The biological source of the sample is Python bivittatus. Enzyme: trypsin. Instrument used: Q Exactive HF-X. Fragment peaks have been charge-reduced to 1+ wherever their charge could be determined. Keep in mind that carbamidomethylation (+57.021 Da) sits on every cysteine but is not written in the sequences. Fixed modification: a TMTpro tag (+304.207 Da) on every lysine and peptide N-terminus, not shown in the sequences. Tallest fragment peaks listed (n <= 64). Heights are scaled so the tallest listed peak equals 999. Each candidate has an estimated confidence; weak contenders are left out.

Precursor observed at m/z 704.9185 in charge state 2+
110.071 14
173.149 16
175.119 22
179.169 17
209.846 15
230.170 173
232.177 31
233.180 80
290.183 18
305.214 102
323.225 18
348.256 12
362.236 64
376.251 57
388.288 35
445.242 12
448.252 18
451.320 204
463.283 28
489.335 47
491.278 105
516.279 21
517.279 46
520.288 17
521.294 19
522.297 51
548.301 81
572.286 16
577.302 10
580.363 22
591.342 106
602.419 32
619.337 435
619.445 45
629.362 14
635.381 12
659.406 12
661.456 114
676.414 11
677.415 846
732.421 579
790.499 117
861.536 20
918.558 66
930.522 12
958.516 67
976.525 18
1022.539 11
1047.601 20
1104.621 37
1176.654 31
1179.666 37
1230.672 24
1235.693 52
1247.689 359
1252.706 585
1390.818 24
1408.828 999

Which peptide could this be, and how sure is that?
  GEGALPEK (near certain, 99%)

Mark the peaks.
451.320 y1, 580.363 y2, 677.415 y3, 790.499 y4, 861.536 y5, 918.558 y6, 1047.601 y7, 362.236 b1, 491.278 b2, 548.301 b3, 619.337 b4, 732.421 b5, 958.516 b7, 659.406 y3-H2O, 463.283 a2, 591.342 a4, 930.522 a7, 1408.828 parent, 305.214 intact tag